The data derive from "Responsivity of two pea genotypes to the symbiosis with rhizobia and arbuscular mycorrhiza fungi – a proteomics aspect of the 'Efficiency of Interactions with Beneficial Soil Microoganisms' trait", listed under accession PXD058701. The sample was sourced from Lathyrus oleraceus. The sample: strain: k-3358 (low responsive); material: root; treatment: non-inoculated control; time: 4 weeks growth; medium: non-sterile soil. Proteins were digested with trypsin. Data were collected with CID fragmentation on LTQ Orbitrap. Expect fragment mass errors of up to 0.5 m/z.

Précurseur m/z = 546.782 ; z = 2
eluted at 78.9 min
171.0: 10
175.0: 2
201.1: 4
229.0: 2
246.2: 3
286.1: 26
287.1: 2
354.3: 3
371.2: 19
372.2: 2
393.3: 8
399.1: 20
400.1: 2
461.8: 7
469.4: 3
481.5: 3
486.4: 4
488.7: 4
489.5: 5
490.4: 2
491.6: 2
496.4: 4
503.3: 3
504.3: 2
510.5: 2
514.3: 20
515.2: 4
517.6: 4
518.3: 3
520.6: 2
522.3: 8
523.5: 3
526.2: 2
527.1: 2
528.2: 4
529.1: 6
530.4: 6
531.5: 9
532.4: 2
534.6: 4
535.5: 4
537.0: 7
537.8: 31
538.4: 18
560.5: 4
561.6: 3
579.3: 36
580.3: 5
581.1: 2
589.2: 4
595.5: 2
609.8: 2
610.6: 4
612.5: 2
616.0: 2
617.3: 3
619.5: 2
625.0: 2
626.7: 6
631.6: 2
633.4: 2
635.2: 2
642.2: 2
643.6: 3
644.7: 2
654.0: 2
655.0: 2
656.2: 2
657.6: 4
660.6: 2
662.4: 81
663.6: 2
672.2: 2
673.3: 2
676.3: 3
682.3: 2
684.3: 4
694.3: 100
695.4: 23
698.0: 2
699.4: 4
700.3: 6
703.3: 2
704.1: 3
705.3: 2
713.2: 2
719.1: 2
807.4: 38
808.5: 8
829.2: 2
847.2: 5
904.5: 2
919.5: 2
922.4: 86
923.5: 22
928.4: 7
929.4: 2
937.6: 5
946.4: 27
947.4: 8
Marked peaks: 171.0 is b2; 246.2 is y2; 286.1 is b3; 371.2 is a4; 393.3 is y3; 399.1 is b4; 400.1 is b4 M+1; 514.3 is b5; 515.2 is b5 M+1; 522.3 is y4; 537.8 is precursor-H2O(2+); 579.3 is y5; 580.3 is y5 M+1; 676.3 is y6-H2O; 682.3 is b7-H2O; 694.3 is y6; 695.4 is y6 M+1; 700.3 is b7; 807.4 is y7; 808.5 is y7 M+1; 904.5 is y8-H2O; 922.4 is y8; 923.5 is y8 M+1; 928.4 is b9-H2O; 929.4 is b9-H2O M+1; 946.4 is b9; 947.4 is b9 M+1
Proposed peptide: GLDIDGEFVK
ID confidence: 99%
Chemical formula: C49H77N11O17; Explained intensity: 63%; Bonds covered: 8 of 9; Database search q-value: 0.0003; Organism: Pisum sativum; Neutral mass: 1091.549 Da